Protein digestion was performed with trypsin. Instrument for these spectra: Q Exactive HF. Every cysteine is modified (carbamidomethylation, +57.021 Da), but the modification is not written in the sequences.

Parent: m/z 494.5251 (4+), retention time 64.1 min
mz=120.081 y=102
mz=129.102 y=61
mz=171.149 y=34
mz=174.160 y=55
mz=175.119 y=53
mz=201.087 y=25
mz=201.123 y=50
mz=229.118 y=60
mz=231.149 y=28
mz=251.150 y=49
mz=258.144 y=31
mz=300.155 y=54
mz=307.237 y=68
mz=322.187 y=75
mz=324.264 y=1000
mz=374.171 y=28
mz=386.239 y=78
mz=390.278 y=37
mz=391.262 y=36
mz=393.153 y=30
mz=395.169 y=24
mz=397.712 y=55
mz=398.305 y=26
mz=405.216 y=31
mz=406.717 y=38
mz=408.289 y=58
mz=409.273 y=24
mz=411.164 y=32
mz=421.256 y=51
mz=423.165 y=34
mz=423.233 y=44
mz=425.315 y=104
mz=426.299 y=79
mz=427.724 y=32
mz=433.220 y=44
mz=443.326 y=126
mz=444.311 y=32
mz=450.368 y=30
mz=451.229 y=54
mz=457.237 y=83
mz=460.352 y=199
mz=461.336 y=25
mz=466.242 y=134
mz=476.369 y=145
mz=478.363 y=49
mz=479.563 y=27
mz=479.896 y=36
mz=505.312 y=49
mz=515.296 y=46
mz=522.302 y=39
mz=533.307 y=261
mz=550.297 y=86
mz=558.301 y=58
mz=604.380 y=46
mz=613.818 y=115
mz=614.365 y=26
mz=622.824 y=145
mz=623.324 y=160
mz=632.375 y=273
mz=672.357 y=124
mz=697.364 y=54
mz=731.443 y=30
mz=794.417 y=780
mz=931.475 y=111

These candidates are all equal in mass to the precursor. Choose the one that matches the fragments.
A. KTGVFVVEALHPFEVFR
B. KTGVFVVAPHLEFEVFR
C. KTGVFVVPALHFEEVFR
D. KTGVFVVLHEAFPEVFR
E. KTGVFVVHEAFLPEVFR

Candidate A, KTGVFVVEALHPFEVFR. b and y ions with a match: 16 for A, 11 for B, 10 for C, 12 for D and 10 for E.

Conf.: firm, 99%
What each peak is:
F immonium: 120.081
y1: 175.119
internal EA: 201.087
internal VE-CO: 201.123
internal VE: 229.118
internal LH: 251.150
internal TGV: 258.144
internal VEA: 300.155
y2: 322.187
internal PFE: 374.171
b4: 386.239
y6^2+: 397.712
y3: 421.256
internal EALH: 451.229
y7-H2O^2+: 457.237
y7^2+: 466.242
a5: 505.312
b5-H2O: 515.296
b5: 533.307
y4: 550.297
y9^2+: 558.301
a6: 604.380
y10-H2O^2+: 613.818
b6-H2O: 614.365
y10^2+: 622.824
y10^2+ isotope: 623.324
b6: 632.375
y11^2+: 672.357
y5: 697.364
b7: 731.443
y6: 794.417
y7: 931.475